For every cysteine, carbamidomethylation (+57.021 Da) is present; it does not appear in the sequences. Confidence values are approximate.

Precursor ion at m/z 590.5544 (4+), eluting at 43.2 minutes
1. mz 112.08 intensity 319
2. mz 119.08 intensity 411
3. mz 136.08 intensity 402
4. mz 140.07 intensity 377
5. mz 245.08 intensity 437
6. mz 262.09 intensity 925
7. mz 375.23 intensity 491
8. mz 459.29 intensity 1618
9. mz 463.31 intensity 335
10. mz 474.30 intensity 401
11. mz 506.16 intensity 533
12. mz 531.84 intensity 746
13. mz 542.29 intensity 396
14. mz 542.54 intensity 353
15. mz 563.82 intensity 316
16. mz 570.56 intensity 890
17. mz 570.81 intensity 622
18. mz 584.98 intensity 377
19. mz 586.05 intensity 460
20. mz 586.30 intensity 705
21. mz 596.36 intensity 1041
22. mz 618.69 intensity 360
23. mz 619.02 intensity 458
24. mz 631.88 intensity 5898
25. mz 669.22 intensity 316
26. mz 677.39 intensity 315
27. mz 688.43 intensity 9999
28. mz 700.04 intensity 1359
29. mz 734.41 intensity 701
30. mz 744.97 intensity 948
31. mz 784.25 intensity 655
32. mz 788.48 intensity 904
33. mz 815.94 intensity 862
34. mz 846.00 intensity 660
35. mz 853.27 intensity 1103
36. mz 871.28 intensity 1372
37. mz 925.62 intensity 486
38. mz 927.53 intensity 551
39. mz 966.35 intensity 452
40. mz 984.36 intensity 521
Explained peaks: 375.23 y3 +VTR; 474.30 y4 +V; 925.62 y8; 463.31 y8²⁺; 531.84 y9²⁺ +H; 596.36 y10²⁺ +E; 631.88 y11²⁺ +A; 688.43 y12²⁺ +L; 459.29 y12³⁺; 744.97 y13²⁺ +I; 788.48 y14²⁺ +S; 846.00 y15²⁺ +D; 927.53 y16²⁺ +Y; 618.69 y16³⁺; 700.04 y18³⁺ +DE; 262.09 b2 +TC; 506.16 b4 +DE; 669.22 b5 +Y; 784.25 b6 +D; 871.28 b7 +S; 984.36 b8 +I; 853.27 b7-H2O; 966.35 b8-H2O; 586.05 precursor-H2O⁴⁺; 586.30 precursor-NH3⁴⁺; 245.08 internal DE; 136.08 imm(Y); 619.02 y16³⁺ 13C
Call: TCDEYDSILAEHPLKLVVTR, very strong
Modified residues: only the fixed ones | Chemical formula: C103H167N27O34S | Error: -0.2 ppm | Intensity explained: 85% | Order not fixed by the main ion series: T1-C2, D3-E4, P13-L16, V18-R20

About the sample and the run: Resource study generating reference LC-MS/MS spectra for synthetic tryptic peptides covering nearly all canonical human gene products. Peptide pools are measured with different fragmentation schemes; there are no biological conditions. Sample details: run type: standard. The spectra were recorded with HCD fragmentation. No biological sample was used; the peptides were synthesised.